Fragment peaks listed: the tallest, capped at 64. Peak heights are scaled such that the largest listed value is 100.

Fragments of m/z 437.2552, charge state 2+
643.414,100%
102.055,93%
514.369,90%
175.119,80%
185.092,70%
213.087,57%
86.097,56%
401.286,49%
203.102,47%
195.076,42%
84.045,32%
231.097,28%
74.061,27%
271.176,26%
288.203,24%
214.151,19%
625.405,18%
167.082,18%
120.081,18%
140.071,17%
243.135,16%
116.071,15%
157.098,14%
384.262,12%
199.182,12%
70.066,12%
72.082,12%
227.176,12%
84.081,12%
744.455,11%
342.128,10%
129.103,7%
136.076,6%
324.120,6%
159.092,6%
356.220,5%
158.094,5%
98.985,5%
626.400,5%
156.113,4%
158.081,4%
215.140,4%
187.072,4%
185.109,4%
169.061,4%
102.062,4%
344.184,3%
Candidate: TELEILR - low or TEIELLR - low
Assigned peaks, taking the likeliest candidate:
m/z 175.119: y1
m/z 288.203: y2
m/z 401.286: y3
m/z 643.414: y5
m/z 231.097: b2
m/z 344.184: b3
m/z 158.094: y1-NH3
m/z 271.176: y2-NH3
m/z 384.262: y3-NH3
m/z 625.405: y5-H2O
m/z 213.087: b2-H2O
m/z 74.061: a1
m/z 203.102: a2
m/z 199.182: internal IL-CO
m/z 215.140: internal EL-CO
m/z 227.176: internal IL
m/z 243.135: internal EL
m/z 356.220: internal LEI
m/z 84.045: immonium E-H2O
m/z 86.097: immonium L/I
m/z 102.055: immonium E

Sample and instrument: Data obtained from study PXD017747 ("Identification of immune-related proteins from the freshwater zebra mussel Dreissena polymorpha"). In terms of species, the sample is from Dreissena polymorpha. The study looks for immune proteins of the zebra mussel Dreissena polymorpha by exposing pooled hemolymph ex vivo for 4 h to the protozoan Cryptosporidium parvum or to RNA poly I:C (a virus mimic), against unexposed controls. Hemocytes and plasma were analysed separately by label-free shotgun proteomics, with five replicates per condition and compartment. The proteins were cleaved with trypsin. Instrument used: Q Exactive HF.